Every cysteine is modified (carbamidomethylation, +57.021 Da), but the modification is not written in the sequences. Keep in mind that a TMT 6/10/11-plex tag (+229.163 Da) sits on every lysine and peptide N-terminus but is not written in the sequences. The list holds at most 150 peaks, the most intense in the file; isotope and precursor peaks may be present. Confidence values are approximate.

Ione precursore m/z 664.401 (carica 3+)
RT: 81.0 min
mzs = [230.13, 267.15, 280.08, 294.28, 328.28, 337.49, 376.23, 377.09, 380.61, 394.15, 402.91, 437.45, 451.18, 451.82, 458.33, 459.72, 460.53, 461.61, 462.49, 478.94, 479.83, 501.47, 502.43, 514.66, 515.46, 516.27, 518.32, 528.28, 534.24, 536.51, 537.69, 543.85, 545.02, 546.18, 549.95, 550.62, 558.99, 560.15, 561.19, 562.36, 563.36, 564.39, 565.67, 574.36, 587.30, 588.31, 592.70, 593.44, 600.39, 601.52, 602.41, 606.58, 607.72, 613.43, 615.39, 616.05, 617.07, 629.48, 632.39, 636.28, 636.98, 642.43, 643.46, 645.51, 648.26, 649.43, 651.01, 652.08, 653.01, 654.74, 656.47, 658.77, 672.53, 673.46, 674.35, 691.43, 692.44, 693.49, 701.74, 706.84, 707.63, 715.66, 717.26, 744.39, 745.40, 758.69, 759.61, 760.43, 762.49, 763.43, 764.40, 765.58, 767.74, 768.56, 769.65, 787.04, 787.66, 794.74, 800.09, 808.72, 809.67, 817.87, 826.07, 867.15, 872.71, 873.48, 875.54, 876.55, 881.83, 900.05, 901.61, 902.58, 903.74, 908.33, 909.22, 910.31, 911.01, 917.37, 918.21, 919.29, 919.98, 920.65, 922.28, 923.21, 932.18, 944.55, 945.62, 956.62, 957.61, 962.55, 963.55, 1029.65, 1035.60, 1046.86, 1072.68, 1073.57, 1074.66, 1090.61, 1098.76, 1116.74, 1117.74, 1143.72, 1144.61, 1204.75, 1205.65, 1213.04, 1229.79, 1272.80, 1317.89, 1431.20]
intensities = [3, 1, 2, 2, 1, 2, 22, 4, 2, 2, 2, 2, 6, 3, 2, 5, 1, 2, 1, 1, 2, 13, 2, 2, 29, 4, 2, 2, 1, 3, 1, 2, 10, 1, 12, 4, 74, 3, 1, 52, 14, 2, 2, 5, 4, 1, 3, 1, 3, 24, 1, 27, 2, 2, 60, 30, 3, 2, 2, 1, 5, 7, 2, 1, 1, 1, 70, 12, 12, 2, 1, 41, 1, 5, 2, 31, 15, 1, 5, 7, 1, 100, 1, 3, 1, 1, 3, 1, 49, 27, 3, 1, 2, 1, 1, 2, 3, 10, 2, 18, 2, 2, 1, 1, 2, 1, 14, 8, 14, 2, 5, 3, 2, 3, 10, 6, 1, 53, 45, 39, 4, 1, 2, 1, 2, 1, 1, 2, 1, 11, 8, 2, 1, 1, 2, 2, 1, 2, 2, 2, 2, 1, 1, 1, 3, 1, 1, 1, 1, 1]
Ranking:
#1 KSLNQSLAEWK (confidence 99%)
PTMs: only the fixed ones; Formula: C82[13C]12H154N19[15N]3O24; Explained intensity: 60%; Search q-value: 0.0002; Source protein: Sodium/potassium-transporting ATPase subunit beta-3 (ATP1B3, P54709); Location: 7-17; Protein's organism: Homo sapiens
Annotated peaks: b9^2+ (715.66), b6^2+ (558.99), b8^2+ (651.01), b7^2+ (615.39), y2 (562.36), y4 (762.49), parent-H2O^3+ (658.77), y3 (691.43), b5^2+ (515.46), b7-H2O^2+ (606.58), y4 iso1 (763.43), y1 (376.23), b10^2+ (808.72), y3 iso1 (692.44), y5 (875.54), y2 iso1 (563.36), b6-H2O^2+ (549.95), y6 (962.55), y5 iso1 (876.55), y6 iso1 (963.55), y3-H2O (673.46), b4 (901.61), b1 (587.30), y1 iso1 (377.09), b3 (787.66), b4 iso1 (902.58), a3 (759.61), y4-H2O (744.39), y7 (1090.61), y3-H2O iso1 (674.35), b1 iso1 (588.31), y4-H2O iso1 (745.40)

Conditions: Origin (species): Homo sapiens. The sample: fraction: 2. Digestion of the proteins employed trypsin. Fragment spectra were generated by CID and measured on Orbitrap Fusion Lumos. Expect fragment mass errors of up to 0.5 m/z.